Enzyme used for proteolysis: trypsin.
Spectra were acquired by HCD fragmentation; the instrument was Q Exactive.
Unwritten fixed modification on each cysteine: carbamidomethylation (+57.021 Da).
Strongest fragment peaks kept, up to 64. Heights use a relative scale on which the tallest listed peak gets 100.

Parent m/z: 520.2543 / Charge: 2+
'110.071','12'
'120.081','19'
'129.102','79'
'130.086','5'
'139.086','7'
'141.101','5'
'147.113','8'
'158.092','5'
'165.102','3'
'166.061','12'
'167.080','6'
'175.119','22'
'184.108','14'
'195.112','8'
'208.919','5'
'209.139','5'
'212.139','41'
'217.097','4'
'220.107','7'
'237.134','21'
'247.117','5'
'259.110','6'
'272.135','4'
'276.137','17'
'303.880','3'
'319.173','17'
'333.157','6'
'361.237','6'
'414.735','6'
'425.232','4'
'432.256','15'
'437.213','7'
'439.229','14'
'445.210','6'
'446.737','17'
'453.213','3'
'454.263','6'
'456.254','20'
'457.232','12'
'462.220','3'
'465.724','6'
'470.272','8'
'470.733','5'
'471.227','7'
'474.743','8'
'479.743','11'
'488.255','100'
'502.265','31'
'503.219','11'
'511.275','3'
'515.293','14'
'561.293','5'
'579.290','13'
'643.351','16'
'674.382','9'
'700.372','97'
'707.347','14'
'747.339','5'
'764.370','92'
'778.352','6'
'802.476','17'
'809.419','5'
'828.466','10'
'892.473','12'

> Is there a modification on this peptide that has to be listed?
Modified: yes (oxidation on M1 and oxidation on M5).

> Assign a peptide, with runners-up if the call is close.
1) M[Oxidation]KGQM[Oxidation]LGSR 99%

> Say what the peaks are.
y1-NH3 (158.092) | y1 (175.119) | b2-CH4SO (212.139) | b2-NH3 (259.110) | b2 (276.137) | y3 (319.173) | b3 (333.157) | y8-CH4SO 2+ (414.735) | y4 (432.256) | y8 2+ (446.737) | precursor-CH4SO 2+ (488.255) | y5-CH4SO (515.293) | y5 (579.290) | y6-CH4SO (643.351) | y7-CH4SO (700.372) | y6 (707.347) | y7-NH3 (747.339) | y7 (764.370) | b7 (778.352) | y8-CH4SO (828.466) | y8 (892.473)

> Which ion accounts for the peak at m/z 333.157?
That peak, m/z 333.157, is b3: the first 3 residues (MKG), charge 1+.

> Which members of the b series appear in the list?
b2, b3 and b7.

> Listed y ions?
y1, y3, y4, y5, y6, y7 and y8.

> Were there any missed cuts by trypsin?
Yes, 1: after K2.